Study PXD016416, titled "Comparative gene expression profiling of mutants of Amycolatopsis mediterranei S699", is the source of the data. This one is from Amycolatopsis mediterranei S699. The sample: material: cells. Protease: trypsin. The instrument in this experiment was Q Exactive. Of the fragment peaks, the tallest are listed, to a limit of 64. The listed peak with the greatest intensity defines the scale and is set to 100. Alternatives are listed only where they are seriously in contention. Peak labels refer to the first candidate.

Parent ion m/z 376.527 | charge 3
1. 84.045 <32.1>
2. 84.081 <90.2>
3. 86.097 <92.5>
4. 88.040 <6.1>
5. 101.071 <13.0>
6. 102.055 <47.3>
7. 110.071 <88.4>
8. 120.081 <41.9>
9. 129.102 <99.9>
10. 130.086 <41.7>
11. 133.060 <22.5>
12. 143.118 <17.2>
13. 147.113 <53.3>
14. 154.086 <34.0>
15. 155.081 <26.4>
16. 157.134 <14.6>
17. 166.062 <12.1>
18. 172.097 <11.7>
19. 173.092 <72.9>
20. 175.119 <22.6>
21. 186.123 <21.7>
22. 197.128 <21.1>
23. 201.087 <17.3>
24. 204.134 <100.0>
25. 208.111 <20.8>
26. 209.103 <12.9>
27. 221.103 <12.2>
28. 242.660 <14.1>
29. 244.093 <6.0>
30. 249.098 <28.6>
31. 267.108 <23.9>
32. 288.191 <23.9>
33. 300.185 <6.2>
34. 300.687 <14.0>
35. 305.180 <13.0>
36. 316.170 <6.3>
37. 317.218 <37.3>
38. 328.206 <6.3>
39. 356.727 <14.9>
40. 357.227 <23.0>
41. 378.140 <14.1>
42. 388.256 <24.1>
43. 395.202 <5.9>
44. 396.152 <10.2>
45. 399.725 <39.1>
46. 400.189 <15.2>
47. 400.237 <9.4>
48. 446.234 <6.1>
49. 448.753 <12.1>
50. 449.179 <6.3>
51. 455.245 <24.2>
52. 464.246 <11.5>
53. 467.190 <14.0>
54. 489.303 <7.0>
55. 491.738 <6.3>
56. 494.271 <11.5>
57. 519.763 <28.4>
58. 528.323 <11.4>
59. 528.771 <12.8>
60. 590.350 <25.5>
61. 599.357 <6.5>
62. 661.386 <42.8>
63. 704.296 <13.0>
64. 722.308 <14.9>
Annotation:
147.113,y1 +K
204.134,y2 +G
317.218,y3 +L
388.256,y4 +A
489.303,y5 +T
590.350,y6 +T
661.386,y7 +A
399.725,y8++ +H
464.246,y9++ +E
528.771,y10++ +E
201.087,b2 +AE
467.190,b4 +EH
129.102,y1-H2O
130.086,y1-NH3
186.123,y2-H2O
455.245,y9-H2O++
519.763,y10-H2O++
449.179,b4-H2O
722.308,b7-H2O
173.092,a2
209.103,internal-HA
249.098,internal-EH-H2O
267.108,internal-EH
378.140,internal-EEH-H2O
396.152,internal-EEH
84.045,immonium E-H2O
84.081,immonium K-NH3
86.097,immonium L/I
102.055,immonium E
110.071,immonium H
Candidates: {"AEEHATTALGK": 0.99}
Matched intensity: 69%; Backbone bonds with an ion: 10 of 10; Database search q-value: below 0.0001; Protein's organism: Amycolatopsis mediterranei; Precursor neutral mass: 1126.559 Da; Order taken from the database: none